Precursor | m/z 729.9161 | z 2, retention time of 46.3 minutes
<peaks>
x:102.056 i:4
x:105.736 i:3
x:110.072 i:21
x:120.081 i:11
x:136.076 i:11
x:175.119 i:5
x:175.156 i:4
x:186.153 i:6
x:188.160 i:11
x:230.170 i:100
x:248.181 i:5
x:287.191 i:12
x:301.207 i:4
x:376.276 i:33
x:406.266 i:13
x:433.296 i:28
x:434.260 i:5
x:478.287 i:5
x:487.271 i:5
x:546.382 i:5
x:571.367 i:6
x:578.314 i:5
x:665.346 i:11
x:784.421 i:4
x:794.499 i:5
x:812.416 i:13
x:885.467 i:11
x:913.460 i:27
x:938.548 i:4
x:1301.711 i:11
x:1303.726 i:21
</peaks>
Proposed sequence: (tmt)-GFSGSFTIGK(tmt)
Conf.: 99%
Mods: a TMT 6/10/11-plex tag on the N-terminus and a TMT 6/10/11-plex tag on K10
Calculated monoisotopic mass: 1457.8284 Da
Error: -7.4 ppm
Bond coverage: 9 of 9
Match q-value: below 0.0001
Protein's organism: Danio rerio
Precursor neutral mass: 1457.818 Da
What each peak is:
<peaks>
x:102.056 i:4 ann:n/a
x:105.736 i:3 ann:n/a
x:110.072 i:21 ann:n/a
x:120.081 i:11 ann:immonium F
x:136.076 i:11 ann:n/a
x:175.119 i:5 ann:n/a
x:175.156 i:4 ann:n/a
x:186.153 i:6 ann:n/a
x:188.160 i:11 ann:n/a
x:230.170 i:100 ann:cleaved tag
x:248.181 i:5 ann:n/a
x:287.191 i:12 ann:b1
x:301.207 i:4 ann:n/a
x:376.276 i:33 ann:y1
x:406.266 i:13 ann:a2
x:433.296 i:28 ann:y2
x:434.260 i:5 ann:b2
x:478.287 i:5 ann:n/a
x:487.271 i:5 ann:n/a
x:546.382 i:5 ann:y3
x:571.367 i:6 ann:n/a
x:578.314 i:5 ann:b4
x:665.346 i:11 ann:b5
x:784.421 i:4 ann:a6
x:794.499 i:5 ann:y5
x:812.416 i:13 ann:b6
x:885.467 i:11 ann:a7
x:913.460 i:27 ann:b7
x:938.548 i:4 ann:y7
x:1301.711 i:11 ann:n/a
x:1303.726 i:21 ann:n/a
</peaks>

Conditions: Sample from Danio rerio. Zebrafish were exposed for 21 days to the aromatase inhibitor fadrozole at 0, 0.1, 1 and 10 µg/L in a fish short-term reproduction assay to link aromatase inhibition with reproductive effects. Liver and gonad proteomes of each sex were quantified by TMT-6plex, with the dose groups and replicates pooled into one multiplexed run per tissue. Experimental condition: material: testis; time: 21 days exposure. Proteolysis: trypsin. Instrument of acquisition: Q Exactive.